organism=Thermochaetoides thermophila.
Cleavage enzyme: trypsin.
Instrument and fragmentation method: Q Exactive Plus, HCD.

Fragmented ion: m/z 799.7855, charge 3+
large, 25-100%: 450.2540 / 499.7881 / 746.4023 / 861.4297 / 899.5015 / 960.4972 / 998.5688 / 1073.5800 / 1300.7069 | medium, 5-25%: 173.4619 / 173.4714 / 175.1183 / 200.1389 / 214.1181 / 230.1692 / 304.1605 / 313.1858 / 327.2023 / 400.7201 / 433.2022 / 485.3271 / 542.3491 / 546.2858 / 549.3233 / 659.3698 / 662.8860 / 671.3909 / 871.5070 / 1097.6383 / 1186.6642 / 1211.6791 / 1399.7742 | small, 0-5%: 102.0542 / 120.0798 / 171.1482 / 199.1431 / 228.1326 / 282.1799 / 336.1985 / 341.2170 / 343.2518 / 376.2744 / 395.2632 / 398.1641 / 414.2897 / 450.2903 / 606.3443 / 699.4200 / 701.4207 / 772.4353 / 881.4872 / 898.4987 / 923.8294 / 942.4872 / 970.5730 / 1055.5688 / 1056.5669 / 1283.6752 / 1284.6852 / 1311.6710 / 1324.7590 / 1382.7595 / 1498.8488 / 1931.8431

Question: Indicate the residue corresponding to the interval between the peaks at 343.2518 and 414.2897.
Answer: With a residue mass of 71.0371, alanine (A) matches the gap of 71.0379.

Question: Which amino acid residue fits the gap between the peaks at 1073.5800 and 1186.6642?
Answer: Observed difference: 113.0842. Matching residue: leucine or isoleucine (L/I). Residue mass: 113.0841.

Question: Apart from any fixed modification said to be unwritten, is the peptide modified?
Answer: Yes; a TMT 6/10/11-plex tag on the N-terminus.

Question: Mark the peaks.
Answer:
  899.5015 b(7)
  960.4972 y(8)
  998.5688 b(8)
  1073.5800 y(9)
  861.4297 y(7)
  746.4023 y(6)
  1300.7069 y(11)
  671.3909 b(5)
  304.1605 y(2)
  1186.6642 y(10)
  175.1183 y(1)
  546.2858 y(4)
  1097.6383 b(9)
  1211.6791 b(10)
  214.1181 int(VN)
  1399.7742 y(12)
  485.3271 b(3)
  433.2022 y(3)
  659.3698 y(5)
  313.1858 int(VVN)
  327.2023 int(VNL)
  200.1389 int(NL-CO)
  542.3491 b(4)
  871.5070 a(7)
  230.1692 intact tag
  199.1431 int(VV)
  1382.7595 y(12)-NH3
  341.2170 int(NLL)
  942.4872 y(8)-H2O
  228.1326 int(NL)
  102.0542 immonium E
  1284.6852 y(11)-NH3+i
  1498.8488 y(13)
  414.2897 b(2)
  1283.6752 y(11)-NH3
  1324.7590 b(11)
  970.5730 a(8)
  171.1482 int(VV-CO)
  343.2518 b(1)
  1056.5669 y(9)-H2O+i
  1055.5688 y(9)-H2O
  881.4872 b(7)-H2O

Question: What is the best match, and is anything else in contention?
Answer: {"(+229.16)-LAAGEEVVVNLLVDSIIEER": "99%"}

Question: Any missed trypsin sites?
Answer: It has none.

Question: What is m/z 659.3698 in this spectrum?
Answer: Assignment for m/z 659.3698: y(5), i.e. the last 5 residues (IIEER), charge 1+.

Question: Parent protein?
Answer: Peptide hydrolase (CTHT_0050060, G0SBF2, Chaetomium thermophilum), residues 222 to 241.